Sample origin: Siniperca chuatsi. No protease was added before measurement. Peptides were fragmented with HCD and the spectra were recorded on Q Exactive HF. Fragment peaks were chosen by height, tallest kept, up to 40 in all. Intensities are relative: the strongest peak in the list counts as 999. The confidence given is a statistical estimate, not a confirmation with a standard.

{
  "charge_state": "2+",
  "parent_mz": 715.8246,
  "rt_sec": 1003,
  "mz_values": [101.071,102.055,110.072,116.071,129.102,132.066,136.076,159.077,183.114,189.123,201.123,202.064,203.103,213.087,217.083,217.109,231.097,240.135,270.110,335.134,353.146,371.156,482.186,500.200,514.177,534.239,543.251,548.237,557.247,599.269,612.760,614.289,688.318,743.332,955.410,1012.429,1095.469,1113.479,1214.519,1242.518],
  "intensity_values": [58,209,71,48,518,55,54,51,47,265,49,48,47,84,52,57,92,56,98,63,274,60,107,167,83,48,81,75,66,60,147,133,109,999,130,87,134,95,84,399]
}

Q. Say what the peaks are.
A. 189.123 y2, 688.318 y7, 543.251 b4, 614.289 b5, 743.332 b6, 955.410 b8, 1012.429 b9, 1113.479 b10, 557.247 b10²⁺, 1242.518 b11, 1095.469 b10-H2O, 548.237 b10-H2O²⁺, 612.760 b11-H2O²⁺, 1214.519 a11, 159.077 internal GT, 203.103 internal TE-CO, 213.087 internal PD, 231.097 internal TE, 270.110 internal PDG, 371.156 internal PDGT, 500.200 internal PDGTE, 599.269 internal PDGTEV, 101.071 imm. Q, 102.055 imm. E

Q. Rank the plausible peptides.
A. REEQAEPDGTEVA, 99%

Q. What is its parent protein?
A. Fast skeletal muscle myosin heavy chain isoform 2 (G0YU49), residues 371 to 383; number of other genes with the same peptide: 5.

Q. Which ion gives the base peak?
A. m/z 743.332 = b6; the first 6 residues (REEQAE), charge 1+.